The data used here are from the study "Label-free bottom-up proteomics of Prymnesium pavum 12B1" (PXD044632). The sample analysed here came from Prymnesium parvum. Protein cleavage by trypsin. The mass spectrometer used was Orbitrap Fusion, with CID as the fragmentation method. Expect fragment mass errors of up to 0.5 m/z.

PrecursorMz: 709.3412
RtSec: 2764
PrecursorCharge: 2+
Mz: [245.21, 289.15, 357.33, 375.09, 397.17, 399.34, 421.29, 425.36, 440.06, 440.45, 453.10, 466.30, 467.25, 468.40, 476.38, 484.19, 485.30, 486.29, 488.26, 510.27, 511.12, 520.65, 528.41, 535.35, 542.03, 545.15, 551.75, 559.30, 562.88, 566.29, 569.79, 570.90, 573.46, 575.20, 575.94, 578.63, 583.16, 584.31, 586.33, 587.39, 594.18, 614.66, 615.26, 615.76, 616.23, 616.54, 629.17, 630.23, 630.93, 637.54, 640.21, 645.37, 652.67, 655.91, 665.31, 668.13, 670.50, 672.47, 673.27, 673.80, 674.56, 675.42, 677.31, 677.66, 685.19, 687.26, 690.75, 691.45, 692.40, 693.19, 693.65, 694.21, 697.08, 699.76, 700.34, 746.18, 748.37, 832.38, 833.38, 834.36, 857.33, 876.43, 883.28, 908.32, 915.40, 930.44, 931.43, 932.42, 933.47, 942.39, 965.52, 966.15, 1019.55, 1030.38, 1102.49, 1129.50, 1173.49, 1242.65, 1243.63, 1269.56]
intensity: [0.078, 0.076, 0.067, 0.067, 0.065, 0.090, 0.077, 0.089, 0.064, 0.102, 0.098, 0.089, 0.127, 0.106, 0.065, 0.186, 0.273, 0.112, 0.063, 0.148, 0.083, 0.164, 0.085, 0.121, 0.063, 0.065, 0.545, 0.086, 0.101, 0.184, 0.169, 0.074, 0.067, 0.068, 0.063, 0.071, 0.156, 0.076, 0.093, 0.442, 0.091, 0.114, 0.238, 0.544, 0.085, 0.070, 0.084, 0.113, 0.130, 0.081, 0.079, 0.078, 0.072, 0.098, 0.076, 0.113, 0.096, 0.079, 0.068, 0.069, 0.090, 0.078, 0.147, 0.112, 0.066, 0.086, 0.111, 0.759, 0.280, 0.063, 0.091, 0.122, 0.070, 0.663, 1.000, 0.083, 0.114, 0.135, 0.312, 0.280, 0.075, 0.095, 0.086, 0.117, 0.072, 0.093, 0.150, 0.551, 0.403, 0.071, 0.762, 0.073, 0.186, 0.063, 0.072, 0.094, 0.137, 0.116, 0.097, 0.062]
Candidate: IMAHGC[Carbamidomethyl]NVFVNR [near certain]
Molecular formula: C60H96N20O16S2 | Calculated monoisotopic mass: 1416.6755 Da | Share of listed intensity explained: 27% | Bond coverage: 8 of 11 | Measured neutral mass: 1416.668 Da | Residues whose order the peaks leave open: I1-M2, N7-V8, N11-R12
Peak annotations:
245.21  b2
289.15  y2
425.36  a4
453.10  b4
510.27  b5
535.35  y4
551.75  y9²⁺
587.39  y10²⁺
700.34  precursor-H2O²⁺
748.37  y6
883.28  b8
908.32  y7
965.52  y8
1030.38  b9
1102.49  y9
1129.50  b10
1173.49  y10